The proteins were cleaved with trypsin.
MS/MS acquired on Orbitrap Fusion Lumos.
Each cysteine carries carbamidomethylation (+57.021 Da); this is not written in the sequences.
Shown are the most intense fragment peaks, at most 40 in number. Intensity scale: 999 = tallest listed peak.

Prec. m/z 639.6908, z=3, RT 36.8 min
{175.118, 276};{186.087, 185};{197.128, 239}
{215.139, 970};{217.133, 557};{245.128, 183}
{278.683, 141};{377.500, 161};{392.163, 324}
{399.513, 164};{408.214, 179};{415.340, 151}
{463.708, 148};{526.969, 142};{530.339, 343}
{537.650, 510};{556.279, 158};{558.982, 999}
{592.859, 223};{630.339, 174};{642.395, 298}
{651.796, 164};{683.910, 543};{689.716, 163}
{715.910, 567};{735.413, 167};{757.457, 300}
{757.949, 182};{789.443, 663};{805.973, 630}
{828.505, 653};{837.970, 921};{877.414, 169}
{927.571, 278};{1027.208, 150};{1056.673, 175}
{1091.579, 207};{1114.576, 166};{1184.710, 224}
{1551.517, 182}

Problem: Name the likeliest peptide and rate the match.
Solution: ELPFM(+15.99)VEKVANINKLR (confidence 99%)

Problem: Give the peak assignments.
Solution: {"y1": 175.118, "int. AN": 186.087, "a2": 215.139, "int. PF-CO": 217.133, "int. PF": 245.128, "int. PFM(+15.99)": 392.163, "y4": 530.339, "y14 3+": 558.982, "y10 2+": 592.859, "y11 2+": 642.395, "y12-CH4SO 2+": 683.910, "y12 2+": 715.910, "y13 2+": 789.443, "y14-CH4SO 2+": 805.973, "y7": 828.505, "y14 2+": 837.970, "y8": 927.571, "y10": 1184.710}